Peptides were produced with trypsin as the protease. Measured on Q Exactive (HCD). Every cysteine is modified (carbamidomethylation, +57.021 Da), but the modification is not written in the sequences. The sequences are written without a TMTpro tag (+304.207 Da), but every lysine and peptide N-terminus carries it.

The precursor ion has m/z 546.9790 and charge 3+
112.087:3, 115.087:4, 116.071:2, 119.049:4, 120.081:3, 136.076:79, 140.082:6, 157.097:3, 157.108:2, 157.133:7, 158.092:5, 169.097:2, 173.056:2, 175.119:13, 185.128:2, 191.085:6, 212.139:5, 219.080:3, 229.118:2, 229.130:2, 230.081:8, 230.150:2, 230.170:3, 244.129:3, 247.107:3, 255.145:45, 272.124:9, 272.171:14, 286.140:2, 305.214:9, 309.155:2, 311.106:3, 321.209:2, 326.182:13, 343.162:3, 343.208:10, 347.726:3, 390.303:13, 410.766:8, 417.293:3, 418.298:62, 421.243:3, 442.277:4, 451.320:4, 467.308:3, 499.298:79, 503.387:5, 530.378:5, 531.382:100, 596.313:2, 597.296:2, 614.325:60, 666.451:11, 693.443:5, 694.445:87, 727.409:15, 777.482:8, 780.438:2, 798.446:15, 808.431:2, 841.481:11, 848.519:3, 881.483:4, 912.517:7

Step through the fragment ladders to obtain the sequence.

With m/z 546.9790 and charge 3+, the precursor has a neutral mass of 1637.915 Da.

y series, read from the C-terminus, beginning at water plus a proton (19.018):
y1 175.119: +156.101 = R
y2 272.171: +97.052 = P
y3 343.208: +71.037 = A
y4 442.277: +99.069 = V
y5 499.298: +57.021 = G
y6 614.325: +115.027 = D
y7 727.409: +113.084 = L/I
y8 798.446: +71.037 = A
Going from the last y ion to the whole peptide (MH+): 840.48 = residues not identified by this step

b series read N-terminus first; origin at a proton (1.007):
b1 418.298: +417.291 = L/I with the terminal +304.21
b2 531.382: +113.084 = L/I
b3 694.445: +163.063 = Y
b4 841.481: +147.036 = M(+15.99)
b5 912.517: +71.036 = A

The sequence assigned to this spectrum is LLYM[Oxidation]AIDGVAPR, and its computed mass is 1637.914 Da. Note that the steps do not separate L from I.

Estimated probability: 99%
What each peak is:
175.12	y_1
272.17	y_2
343.21	y_3
442.28	y_4
499.30	y_5
614.33	y_6
727.41	y_7
798.45	y_8
418.30	b_1
531.38	b_2
694.45	b_3
841.48	b_4
912.52	b_5
157.11	y_1-H2O
158.09	y_1-NH3
255.15	y_2-NH3
326.18	y_3-NH3
596.31	y_6-H2O
597.30	y_6-NH3
780.44	y_8-H2O
881.48	y_9-CH4SO
777.48	b_4-CH4SO
848.52	b_5-CH4SO
390.30	a_1
503.39	a_2
666.45	a_3
157.10	int. GV
157.13	int. AI-CO
169.10	int. AP
173.06	int. DG
185.13	int. AI
191.09	int. M[Oxidation]A-CO
219.08	int. M[Oxidation]A
229.12	int. ID
272.12	int. DGV
286.14	int. IDG
311.11	int. YM[Oxidation]
343.16	int. DGVA
112.09	imm. R-NH3
136.08	imm. Y
305.21	cleaved tag